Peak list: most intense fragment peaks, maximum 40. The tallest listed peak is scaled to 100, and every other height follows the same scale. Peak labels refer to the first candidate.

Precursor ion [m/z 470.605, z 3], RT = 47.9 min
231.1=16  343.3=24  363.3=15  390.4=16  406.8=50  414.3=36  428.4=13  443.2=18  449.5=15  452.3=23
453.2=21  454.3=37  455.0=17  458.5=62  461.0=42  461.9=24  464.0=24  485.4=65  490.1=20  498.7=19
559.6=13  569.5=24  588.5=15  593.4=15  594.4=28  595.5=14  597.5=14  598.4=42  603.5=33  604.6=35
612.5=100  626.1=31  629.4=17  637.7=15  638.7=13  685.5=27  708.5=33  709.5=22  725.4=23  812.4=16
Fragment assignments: 343.3 [y_7²⁺]; 363.3 [b_7²⁺]; 406.8 [b_8²⁺]; 414.3 [y_4]; 454.3 [b_9-H2O²⁺]; 485.4 [y_5]; 490.1 [b_10-H2O²⁺]; 498.7 [b_10²⁺]; 594.4 [b_6-H2O]; 595.5 [b_6-H2O iso1]; 598.4 [y_6]; 612.5 [y_12²⁺]; 685.5 [y_7]; 725.4 [b_7]; 812.4 [b_8]
Leading candidate: GEAKPELSLAPVAK - 90%
PTMs: none
Formula: C63H108N16O20
From protein: Phosphoglycerate kinase (pgk, Q181T8)
Protein positions: 68-81
Protein's organism: Clostridioides difficile
Observed mass: 1408.793 Da

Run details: This sample is of Clostridioides difficile 630 origin. Experimental condition: strain: 630Δerm; material: cells; extract: cytosolic protein fraction; medium: brain heart infusion (BHI) complex medium; time: late exponential phase; internal standard: 15N-labelled cells grown on 15N-CDCM. enzyme=trypsin. The peptide ions were fragmented by CID; the mass spectrometer was LTQ Orbitrap Velos. The fragment scans are low resolution (about ±0.5 m/z).